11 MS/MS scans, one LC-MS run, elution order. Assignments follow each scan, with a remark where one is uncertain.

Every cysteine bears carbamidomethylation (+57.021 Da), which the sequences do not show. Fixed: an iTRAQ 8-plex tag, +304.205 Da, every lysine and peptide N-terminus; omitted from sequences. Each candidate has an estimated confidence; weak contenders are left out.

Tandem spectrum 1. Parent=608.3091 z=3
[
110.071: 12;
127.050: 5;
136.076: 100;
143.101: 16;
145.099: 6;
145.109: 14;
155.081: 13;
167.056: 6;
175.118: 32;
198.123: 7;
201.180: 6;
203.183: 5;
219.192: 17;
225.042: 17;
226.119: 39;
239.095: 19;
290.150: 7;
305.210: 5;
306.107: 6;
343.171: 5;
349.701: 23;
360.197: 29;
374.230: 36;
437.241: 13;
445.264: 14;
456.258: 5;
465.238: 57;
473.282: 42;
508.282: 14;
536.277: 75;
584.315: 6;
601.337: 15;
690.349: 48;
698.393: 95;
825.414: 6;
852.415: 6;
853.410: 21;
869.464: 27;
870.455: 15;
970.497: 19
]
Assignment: no peptide assigned

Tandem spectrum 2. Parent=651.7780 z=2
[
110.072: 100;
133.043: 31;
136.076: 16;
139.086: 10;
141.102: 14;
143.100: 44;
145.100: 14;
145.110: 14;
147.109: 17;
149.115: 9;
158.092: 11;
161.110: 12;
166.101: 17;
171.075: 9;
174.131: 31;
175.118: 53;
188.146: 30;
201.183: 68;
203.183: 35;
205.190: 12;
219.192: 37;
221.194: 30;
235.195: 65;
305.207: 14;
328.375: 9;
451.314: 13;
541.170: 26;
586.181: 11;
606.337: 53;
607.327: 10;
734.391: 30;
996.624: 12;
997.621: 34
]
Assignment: no reliable match

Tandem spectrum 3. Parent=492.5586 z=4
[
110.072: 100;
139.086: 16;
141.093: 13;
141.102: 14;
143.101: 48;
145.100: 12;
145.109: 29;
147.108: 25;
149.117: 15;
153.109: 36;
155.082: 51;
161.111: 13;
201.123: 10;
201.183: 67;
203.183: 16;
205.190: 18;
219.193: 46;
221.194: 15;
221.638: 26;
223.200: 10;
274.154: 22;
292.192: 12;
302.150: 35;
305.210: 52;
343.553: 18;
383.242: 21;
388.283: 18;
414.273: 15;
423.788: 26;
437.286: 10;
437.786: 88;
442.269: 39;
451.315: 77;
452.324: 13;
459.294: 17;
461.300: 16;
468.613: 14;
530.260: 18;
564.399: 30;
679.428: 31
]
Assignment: HKPGFLDLK 75%; or none of these 25%
Peak annotations:
  110.07 imm. H
  221.64 b(1)(2+)
  292.19 b(2)(3+)
  302.15 PGF internal
  305.21 whole tag
  343.55 b(4)(3+)
  414.27 a(1)
  437.79 b(2)(2+)
  442.27 b(1)
  451.32 y(1)
  468.61 b(7)(3+)
  530.26 PGFLD internal
  564.40 y(2)
  679.43 y(3)

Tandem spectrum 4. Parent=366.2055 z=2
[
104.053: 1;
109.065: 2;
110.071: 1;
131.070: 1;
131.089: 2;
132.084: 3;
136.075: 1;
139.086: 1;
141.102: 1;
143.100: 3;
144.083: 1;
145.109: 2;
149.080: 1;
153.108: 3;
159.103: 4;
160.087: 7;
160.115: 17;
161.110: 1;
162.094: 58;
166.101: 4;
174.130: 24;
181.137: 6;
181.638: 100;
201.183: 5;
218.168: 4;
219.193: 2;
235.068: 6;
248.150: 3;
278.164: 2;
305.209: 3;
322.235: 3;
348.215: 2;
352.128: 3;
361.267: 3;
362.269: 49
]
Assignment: no reliable match

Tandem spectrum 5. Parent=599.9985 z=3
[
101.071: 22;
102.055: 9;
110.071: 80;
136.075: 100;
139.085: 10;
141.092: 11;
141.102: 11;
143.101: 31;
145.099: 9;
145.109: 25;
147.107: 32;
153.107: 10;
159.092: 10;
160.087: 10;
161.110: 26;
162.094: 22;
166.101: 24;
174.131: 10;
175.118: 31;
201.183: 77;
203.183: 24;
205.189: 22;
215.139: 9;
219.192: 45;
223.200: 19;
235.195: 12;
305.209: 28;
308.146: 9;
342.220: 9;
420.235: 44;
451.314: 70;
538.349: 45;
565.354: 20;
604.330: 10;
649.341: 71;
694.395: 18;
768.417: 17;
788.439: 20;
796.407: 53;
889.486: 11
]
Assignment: DTQFITSYSK 95%
Molecular formula: C67[13C]14H128N18[15N]2O25 | Theoretical neutral mass: 1796.9770 Da | Precursor error: -1.8 ppm | Organism: Ctenopharyngodon idella
Peak annotations:
  101.07 imm. Q
  136.08 imm. Y
  305.21 whole tag
  420.24 b(1)
  451.31 y(1)
  538.35 y(2)
  649.34 b(3)
  768.42 a(4)
  788.44 y(4)
  796.41 b(4)
  889.49 y(5)

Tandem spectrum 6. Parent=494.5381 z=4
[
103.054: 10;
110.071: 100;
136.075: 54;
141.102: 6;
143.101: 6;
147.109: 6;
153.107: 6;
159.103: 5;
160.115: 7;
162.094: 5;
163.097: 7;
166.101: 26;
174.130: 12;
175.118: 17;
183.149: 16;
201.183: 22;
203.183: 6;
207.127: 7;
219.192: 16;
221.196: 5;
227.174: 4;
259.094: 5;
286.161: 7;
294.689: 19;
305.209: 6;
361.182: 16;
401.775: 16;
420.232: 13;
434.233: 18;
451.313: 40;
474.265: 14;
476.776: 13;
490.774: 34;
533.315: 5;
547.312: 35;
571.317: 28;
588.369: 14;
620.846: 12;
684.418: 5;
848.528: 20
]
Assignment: DRQYLLFFHK 95%
Molecular formula: C80[13C]14H143N23[15N]2O21 | Theoretical neutral mass: 1974.1301 Da | Precursor error: -3.4 ppm
Peak annotations:
  110.07 imm. H
  136.08 imm. Y
  227.17 LL internal
  294.69 y(2)(2+)
  305.21 whole tag
  420.23 b(1)
  434.23 b(4)(2+)
  451.31 y(1)
  490.77 b(5)(2+)
  547.31 b(6)(2+)
  588.37 y(2)
  620.85 b(7)(2+)

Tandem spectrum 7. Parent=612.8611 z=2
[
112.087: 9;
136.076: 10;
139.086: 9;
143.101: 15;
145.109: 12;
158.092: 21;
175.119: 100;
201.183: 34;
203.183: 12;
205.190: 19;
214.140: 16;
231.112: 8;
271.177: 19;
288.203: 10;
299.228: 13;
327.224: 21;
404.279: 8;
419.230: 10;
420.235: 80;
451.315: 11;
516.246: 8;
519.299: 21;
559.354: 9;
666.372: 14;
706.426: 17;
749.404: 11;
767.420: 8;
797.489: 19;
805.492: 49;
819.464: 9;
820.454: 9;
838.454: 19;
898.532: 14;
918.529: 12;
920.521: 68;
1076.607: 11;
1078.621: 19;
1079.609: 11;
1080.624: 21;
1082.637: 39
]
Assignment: no confident match

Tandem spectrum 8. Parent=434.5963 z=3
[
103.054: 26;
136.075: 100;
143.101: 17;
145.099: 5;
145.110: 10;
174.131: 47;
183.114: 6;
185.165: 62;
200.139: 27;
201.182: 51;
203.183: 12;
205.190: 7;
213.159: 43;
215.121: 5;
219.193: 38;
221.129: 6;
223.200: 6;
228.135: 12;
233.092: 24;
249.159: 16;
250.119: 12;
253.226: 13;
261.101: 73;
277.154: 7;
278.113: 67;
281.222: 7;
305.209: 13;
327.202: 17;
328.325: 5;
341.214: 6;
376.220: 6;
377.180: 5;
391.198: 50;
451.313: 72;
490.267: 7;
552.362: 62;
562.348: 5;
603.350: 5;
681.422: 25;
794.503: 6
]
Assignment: not identified

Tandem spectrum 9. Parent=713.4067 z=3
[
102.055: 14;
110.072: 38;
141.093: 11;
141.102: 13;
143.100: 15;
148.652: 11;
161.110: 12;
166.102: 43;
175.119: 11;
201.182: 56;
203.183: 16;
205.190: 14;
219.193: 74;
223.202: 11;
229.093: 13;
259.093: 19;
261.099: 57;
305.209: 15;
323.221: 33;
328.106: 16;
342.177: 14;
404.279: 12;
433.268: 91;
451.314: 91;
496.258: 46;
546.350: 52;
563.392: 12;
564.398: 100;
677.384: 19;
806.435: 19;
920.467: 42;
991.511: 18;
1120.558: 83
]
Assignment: QIMENAEINNIIK 99%
Molecular formula: C79[13C]14H160N24[15N]2O28S | Theoretical neutral mass: 2137.2026 Da | Precursor error: -2.0 ppm
Peak annotations:
  102.06 imm. E
  229.09 NN internal
  305.21 whole tag
  342.18 INN internal
  433.27 b(1)
  451.31 y(1)
  546.35 b(2)
  564.40 y(2)
  677.38 b(3)
  806.44 b(4)
  920.47 b(5)
  991.51 b(6)
  1120.56 b(7)

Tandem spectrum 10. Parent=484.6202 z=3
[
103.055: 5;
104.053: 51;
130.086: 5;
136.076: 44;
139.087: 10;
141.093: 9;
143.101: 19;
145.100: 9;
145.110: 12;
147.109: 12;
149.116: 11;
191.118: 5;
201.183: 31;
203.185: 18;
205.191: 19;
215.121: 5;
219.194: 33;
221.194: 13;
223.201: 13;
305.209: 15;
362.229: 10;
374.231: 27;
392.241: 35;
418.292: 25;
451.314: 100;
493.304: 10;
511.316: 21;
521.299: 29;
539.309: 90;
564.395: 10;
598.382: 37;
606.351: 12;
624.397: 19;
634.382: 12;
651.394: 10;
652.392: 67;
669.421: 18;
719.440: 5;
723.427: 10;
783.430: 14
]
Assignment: SFIMAFK 95%
Molecular formula: C55[13C]14H110N14[15N]2O15S | Theoretical neutral mass: 1450.8468 Da | Precursor error: -5.5 ppm | Organism: Ctenopharyngodon idella
Peak annotations:
  104.05 imm. M
  305.21 whole tag
  392.24 b(1)
  451.31 y(1)
  511.32 a(2)
  521.30 b(2)-H2O
  539.31 b(2)
  598.38 y(2)
  624.40 a(3)
  634.38 b(3)-H2O
  652.39 b(3)
  669.42 y(3)
  783.43 b(4)

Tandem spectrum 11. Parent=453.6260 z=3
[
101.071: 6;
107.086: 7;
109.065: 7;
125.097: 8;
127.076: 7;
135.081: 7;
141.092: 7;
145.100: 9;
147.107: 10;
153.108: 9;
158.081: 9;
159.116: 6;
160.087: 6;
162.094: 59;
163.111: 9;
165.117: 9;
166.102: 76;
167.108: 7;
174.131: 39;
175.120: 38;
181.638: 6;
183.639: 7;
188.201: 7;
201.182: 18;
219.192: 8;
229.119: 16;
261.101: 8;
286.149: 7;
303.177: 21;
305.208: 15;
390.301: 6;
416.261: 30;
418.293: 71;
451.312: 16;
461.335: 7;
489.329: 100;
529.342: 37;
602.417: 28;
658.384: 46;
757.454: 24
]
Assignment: LAIVEILQR 99%
Molecular formula: C55[13C]7H111N16[15N]O16 | Theoretical neutral mass: 1357.8600 Da | Precursor error: -2.8 ppm
Peak annotations:
  101.07 imm. Q
  175.12 y(1)
  229.12 VE internal
  286.15 y(2)-NH3
  303.18 y(2)
  390.30 a(1)
  416.26 y(3)
  418.29 b(1)
  461.34 a(2)
  489.33 b(2)
  529.34 y(4)
  602.42 b(3)
  658.38 y(5)
  757.45 y(6)

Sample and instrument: Peptides were produced with trypsin as the protease. What were the spectra measured on? Q Exactive.